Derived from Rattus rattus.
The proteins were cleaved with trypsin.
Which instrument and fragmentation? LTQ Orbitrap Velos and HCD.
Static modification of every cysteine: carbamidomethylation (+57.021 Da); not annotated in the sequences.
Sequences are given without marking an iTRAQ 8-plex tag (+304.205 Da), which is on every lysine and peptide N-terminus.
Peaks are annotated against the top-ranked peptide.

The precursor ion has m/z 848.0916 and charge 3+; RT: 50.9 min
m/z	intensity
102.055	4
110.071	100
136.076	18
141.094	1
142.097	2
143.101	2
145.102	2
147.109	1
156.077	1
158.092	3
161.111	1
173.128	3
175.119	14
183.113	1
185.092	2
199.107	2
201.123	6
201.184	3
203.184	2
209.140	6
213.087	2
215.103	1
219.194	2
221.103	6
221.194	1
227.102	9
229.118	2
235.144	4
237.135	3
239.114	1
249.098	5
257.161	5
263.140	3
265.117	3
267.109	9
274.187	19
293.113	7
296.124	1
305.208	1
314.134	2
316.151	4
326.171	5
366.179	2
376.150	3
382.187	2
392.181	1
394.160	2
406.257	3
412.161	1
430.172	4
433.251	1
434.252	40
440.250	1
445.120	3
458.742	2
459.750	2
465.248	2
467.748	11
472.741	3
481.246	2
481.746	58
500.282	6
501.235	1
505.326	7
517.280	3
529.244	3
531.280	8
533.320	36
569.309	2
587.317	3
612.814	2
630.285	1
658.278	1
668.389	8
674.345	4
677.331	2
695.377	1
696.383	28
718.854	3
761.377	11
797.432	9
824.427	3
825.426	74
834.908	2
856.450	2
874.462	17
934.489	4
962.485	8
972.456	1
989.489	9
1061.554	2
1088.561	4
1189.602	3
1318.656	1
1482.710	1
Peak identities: 102.055 immonium E | 110.071 immonium H | 136.076 immonium Y | 158.092 y1-NH3 | 173.128 TV-CO internal | 175.119 y1 | 183.113 TV-H2O internal | 185.092 SP internal | 199.107 PE-CO internal | 201.123 TV internal | 209.140 HV-CO internal | 215.103 VD internal | 227.102 PE internal | 229.118 DI internal | 235.144 VY-CO internal | 237.135 HV internal | 239.114 EH-CO internal | 249.098 EH-H2O internal | 257.161 y2-NH3 | 263.140 VY internal | 265.117 YE-CO internal | 267.109 EH internal | 274.187 y2 | 293.113 YE internal | 296.124 SPE-H2O internal | 305.208 tag ion | 314.134 SPE internal | 316.151 TVD internal | 326.171 PEV internal | 366.179 EHV internal | 376.150 YET-H2O internal | 392.181 VYE internal | 394.160 YET internal | 406.257 a1 | 412.161 YEH-H2O internal | 430.172 YEH internal | 434.252 b1 | 472.741 b5-H2O 2+ | 481.746 b5 2+ | 500.282 y4 | 505.326 a2 | 529.244 VYEH internal | 531.280 b6 2+ | 533.320 b2 | 569.309 y5-H2O | 587.317 y5 | 612.814 b7 2+ | 668.389 a3 | 674.345 y6 | 677.331 b8 2+ | 696.383 b3 | 718.854 b9-H2O 2+ | 761.377 y7 | 797.432 a4 | 825.426 b4 | 834.908 b11 2+ | 856.450 y8-H2O | 874.462 y8 | 934.489 a5 | 962.485 b5 | 972.456 y9-NH3 | 989.489 y9 | 1061.554 b6 | 1088.561 y10 | 1189.602 y11 | 1318.656 y12
Leading candidate: EVYEHVYETVDISSSPEVR
Match confidence: almost certain, 99%
PTMs: only the fixed ones
Formula: C105[13C]7H172N27[15N]O39
Calculated mass: 2541.2542 Da
Matched intensity: 91%
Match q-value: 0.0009
From protein: Protein lin-7 homolog C (Lin7c, Q792I0)
Precursor neutral mass: 2541.253 Da